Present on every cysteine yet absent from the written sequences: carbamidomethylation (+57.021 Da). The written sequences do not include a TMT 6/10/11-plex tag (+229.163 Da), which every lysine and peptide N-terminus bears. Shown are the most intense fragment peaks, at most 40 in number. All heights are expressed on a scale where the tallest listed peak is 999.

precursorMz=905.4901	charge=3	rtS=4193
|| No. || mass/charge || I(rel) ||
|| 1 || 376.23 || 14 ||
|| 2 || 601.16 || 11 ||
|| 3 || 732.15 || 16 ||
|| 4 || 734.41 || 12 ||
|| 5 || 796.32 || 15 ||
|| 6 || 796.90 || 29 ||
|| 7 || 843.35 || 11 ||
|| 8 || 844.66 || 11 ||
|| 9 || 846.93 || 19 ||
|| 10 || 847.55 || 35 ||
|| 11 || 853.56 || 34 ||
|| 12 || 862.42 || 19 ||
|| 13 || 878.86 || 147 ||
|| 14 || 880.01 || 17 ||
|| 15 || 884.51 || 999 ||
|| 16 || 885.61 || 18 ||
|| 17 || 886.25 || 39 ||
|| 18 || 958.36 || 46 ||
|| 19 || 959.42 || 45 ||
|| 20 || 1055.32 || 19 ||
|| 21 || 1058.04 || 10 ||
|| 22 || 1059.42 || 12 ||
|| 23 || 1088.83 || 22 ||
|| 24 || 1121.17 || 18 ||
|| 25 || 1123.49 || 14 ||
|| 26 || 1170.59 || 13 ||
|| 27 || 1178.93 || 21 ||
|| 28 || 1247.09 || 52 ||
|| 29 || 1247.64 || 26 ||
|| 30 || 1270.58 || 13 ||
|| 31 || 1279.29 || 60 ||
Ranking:
  EIELEDKFENM[Oxidation]GAQMVK (prob. 98%)
Molecular formula: C110[13C]12H199N24[15N]3O37S2
Monoisotopic mass: 2713.4275 Da
Error: +7.7 ppm
Matched intensity: 16%
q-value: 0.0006
Protein: Chaperonin GroEL (groEL, P0A6F7)
Protein's organism: Escherichia coli
Residues whose order the peaks leave open: I2-D6, K7-E9, M11-K17
Matched peaks: 796.90 b9 2+, 853.56 b10 2+, 878.86 y11 2+, 958.36 b6, 1123.49 y8, 1178.93 y16 2+

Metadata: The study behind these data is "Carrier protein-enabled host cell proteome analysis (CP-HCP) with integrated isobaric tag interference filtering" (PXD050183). The origin of the sample is Escherichia coli. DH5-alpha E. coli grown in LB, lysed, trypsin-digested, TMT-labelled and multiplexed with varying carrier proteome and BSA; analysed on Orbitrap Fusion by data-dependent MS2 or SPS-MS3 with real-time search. Sample conditions: strain: DH5-alpha; material: cell lysate digest; medium: LB broth. Protease used: trypsin. Fragmentation was carried out by CID, with Orbitrap Fusion as the instrument. Fragments were measured at unit resolution, so match them within 0.5 m/z.